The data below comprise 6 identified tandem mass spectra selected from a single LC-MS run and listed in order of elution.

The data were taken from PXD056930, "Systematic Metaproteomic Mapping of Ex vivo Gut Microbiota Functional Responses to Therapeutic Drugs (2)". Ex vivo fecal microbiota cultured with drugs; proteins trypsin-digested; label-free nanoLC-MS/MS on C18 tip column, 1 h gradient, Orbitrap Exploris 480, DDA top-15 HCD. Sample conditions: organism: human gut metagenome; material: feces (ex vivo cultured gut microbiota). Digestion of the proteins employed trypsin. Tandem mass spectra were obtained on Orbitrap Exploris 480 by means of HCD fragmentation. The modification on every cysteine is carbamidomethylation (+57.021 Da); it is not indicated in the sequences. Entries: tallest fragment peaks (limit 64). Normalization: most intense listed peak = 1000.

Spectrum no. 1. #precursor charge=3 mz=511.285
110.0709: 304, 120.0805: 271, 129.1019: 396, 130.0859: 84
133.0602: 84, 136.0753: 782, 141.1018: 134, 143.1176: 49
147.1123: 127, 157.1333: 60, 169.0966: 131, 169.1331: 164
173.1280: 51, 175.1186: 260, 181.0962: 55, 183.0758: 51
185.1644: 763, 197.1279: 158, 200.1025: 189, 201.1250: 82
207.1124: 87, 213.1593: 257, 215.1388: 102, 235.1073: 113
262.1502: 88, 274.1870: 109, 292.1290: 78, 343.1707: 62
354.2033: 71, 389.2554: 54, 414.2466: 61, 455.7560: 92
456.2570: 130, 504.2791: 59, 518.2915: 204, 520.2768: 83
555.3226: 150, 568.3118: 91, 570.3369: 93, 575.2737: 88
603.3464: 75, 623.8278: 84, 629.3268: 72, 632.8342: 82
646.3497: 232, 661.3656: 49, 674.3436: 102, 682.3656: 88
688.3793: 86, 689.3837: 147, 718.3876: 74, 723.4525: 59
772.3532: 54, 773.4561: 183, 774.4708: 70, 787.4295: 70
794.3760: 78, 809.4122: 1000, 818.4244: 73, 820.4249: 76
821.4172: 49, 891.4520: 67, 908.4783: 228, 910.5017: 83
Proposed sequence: APVEGPAHGIVIESR, 0.90
Modifications: none
Cleavages seen: 9 of 14
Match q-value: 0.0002
Peak assignments: y1 at 175.1186, y2 at 262.1502, y4 at 504.2791, y5 at 603.3464, y7 at 773.4561, y8 at 910.5017, y8(2+) at 455.7560, y11(2+) at 568.3118, y12(2+) at 632.8342, y13(2+) at 682.3656, b2 at 169.0966, y12-H2O(2+) at 623.8278, a2 at 141.1018, Imm-H at 110.0709

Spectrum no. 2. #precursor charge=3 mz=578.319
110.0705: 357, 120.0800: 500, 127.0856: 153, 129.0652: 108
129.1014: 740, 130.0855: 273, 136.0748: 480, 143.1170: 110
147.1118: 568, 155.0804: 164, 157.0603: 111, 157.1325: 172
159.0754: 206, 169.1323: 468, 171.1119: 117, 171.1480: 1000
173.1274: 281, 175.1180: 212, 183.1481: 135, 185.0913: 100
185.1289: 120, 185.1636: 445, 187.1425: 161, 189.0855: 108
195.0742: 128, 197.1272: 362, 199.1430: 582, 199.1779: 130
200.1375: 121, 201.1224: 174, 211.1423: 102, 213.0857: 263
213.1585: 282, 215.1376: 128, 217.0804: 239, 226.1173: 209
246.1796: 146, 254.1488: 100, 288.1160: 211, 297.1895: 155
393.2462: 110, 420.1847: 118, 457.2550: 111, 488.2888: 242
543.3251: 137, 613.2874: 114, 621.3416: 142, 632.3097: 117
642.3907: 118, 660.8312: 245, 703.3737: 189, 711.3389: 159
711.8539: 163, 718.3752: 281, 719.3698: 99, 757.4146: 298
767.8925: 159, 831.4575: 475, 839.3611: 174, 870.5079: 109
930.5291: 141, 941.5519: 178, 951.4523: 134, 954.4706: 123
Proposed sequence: VVLTGPSKDNTPMFVK, 0.90
Modifications: none
Cleavages seen: 7 of 15
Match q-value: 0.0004
Peak assignments: y1 at 147.1118, y2 at 246.1796, y3 at 393.2462, y3(2+) at 197.1272, y5 at 621.3416, y8 at 951.4523, y12(2+) at 660.8312, y14(2+) at 767.8925, b2 at 199.1430, y1-H2O at 129.1014, y1-NH3 at 130.0855, a2 at 171.1480, Imm-F at 120.0800

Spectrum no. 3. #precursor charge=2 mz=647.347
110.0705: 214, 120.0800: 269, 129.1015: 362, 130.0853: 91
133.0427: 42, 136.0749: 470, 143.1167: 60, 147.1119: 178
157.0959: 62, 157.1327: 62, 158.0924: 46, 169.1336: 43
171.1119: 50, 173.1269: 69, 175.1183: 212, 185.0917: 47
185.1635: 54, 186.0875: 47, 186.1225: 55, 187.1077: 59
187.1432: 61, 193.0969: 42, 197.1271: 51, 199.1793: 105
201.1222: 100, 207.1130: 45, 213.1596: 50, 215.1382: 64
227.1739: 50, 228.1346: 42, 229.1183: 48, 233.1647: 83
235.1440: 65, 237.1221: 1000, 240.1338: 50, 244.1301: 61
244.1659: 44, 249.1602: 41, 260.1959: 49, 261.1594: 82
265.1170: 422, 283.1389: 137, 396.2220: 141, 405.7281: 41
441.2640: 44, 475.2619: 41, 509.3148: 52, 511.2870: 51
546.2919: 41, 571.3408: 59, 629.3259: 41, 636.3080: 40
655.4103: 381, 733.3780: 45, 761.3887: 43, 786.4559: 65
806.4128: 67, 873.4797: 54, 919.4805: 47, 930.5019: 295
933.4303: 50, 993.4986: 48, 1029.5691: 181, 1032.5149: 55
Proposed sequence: TYVGSMPGQIIK, 0.99
Modifications: none
Cleavages seen: 7 of 11
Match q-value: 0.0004
Peak assignments: y1 at 147.1119, y2 at 260.1959, y6 at 655.4103, y7 at 786.4559, y8 at 873.4797, y9 at 930.5019, y10 at 1029.5691, b2 at 265.1170, y1-H2O at 129.1015, y1-NH3 at 130.0853, a2 at 237.1221, int(VG) at 157.0959, int(GQ-CO) at 158.0924, int(GQ) at 186.0875, int(II-CO) at 199.1793, int(II) at 227.1739, int(VGS) at 244.1301, int(PGQ) at 283.1389, int(PGQI) at 396.2220, Imm-Y at 136.0749

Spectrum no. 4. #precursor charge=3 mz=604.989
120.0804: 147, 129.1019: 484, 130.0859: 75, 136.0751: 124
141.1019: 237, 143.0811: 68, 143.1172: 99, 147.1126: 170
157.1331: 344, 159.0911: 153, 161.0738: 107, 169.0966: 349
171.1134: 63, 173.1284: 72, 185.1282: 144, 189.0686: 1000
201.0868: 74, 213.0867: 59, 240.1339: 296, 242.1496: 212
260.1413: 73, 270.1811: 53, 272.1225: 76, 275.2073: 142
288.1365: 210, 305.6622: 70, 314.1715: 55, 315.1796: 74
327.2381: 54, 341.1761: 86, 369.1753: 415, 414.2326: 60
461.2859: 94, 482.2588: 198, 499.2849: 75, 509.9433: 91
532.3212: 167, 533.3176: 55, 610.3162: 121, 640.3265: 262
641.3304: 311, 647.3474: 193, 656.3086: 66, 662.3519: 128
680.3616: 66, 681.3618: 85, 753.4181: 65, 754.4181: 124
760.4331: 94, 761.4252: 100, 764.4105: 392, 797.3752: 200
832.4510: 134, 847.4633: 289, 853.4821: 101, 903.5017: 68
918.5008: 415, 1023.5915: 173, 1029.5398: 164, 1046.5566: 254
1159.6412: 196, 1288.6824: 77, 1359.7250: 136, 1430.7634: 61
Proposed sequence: GGKVEGGPDLAAVCELLK, 0.90
Modifications: only the fixed ones
Cleavages seen: 7 of 17
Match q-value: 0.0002
Peak assignments: y1 at 147.1126, y5 at 662.3519, y6 at 761.4252, y7 at 832.4510, y8 at 903.5017, b9 at 797.3752, b14(2+) at 656.3086, y1-H2O at 129.1019, y1-NH3 at 130.0859
Another precursor seems to contribute: MGVPAAELQASIDAWKK/3 at m/z 605.65, with b2 at 189.0686, y2 at 275.2073, b3 at 288.1365, y3 at 461.2859, y4 at 532.3212, y5 at 647.3474, y6 at 760.4331, y7 at 847.4633, y8 at 918.5008, y9 at 1046.5566, y10 at 1159.6412, y11 at 1288.6824, y12 at 1359.7250, y13 at 1430.7634

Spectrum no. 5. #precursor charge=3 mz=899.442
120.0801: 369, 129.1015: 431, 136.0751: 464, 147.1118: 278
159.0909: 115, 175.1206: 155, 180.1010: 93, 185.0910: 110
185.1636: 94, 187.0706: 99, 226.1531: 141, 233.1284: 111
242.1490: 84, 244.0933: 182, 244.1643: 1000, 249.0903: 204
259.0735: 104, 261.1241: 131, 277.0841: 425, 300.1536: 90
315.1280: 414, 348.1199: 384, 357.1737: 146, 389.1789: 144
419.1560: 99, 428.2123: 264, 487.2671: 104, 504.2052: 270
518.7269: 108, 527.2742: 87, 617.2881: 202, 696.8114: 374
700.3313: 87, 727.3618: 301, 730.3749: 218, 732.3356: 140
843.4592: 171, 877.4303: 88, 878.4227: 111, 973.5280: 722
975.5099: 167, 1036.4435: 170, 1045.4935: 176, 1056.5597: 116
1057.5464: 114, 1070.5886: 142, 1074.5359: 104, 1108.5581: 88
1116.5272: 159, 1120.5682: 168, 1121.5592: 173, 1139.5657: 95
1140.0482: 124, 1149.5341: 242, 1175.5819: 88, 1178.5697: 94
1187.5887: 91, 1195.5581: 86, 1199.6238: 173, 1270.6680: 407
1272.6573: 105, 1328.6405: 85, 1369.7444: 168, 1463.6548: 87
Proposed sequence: M[Oxidation]EAAGADRFAIQDALM[Oxidation]PYQDLLPK, 0.90
Modifications: oxidation on M1 and oxidation on M16
Cleavages seen: 11 of 23
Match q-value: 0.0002
Peak assignments: y1 at 147.1118, y2 at 244.1643, y8 at 973.5280, y8(2+) at 487.2671, y9 at 1120.5682, y20(2+) at 1139.5657, b2 at 277.0841, b3 at 348.1199, b4 at 419.1560, b10 at 1036.4435, b10(2+) at 518.7269, b11 at 1149.5341, b13(2+) at 696.8114, b14 at 1463.6548, b14(2+) at 732.3356, y1-H2O at 129.1015, y2-H2O at 226.1531, y9-CH4SO at 1056.5597, b2-H2O at 259.0735, a2 at 249.0903, int(AD) at 187.0706, int(LM[Oxidation]-CO) at 233.1284, int(IQ) at 242.1490, int(QD) at 244.0933, int(LM[Oxidation]) at 261.1241, int(DAL) at 300.1536, int(QDA) at 315.1280, int(IQD) at 357.1737, int(PYQ) at 389.1789, int(AIQD) at 428.2123, int(PYQD) at 504.2052, int(PYQDL) at 617.2881, int(PYQDLL) at 730.3749, Imm-F at 120.0801, Imm-Y at 136.0751

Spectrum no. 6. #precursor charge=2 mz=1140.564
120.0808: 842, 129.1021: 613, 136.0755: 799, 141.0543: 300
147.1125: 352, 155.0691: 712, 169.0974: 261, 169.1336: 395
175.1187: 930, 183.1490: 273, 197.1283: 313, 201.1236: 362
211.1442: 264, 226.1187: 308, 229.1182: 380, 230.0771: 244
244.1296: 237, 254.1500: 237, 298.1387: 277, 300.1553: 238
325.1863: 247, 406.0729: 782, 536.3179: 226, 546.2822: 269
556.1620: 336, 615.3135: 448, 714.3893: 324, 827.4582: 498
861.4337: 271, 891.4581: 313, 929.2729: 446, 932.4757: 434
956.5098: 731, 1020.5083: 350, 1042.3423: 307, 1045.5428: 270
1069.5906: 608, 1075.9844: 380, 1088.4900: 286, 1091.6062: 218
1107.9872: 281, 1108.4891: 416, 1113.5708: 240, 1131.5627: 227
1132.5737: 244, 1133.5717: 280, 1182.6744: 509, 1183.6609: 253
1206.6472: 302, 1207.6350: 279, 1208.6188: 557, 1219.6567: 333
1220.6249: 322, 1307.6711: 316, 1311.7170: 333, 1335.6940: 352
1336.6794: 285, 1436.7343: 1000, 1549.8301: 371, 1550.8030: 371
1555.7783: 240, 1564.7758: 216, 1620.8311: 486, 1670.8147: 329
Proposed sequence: VMNDAEALTEDLTNQVFTIR, 0.90
Modifications: none
Cleavages seen: 8 of 19
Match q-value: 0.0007
Peak assignments: y1 at 175.1187, y4 at 536.3179, y9 at 1091.6062, y10 at 1206.6472, y11 at 1335.6940, y12 at 1436.7343, y13 at 1549.8301, y14 at 1620.8311, precursor-H2O(2+) at 1131.5627, Imm-F at 120.0808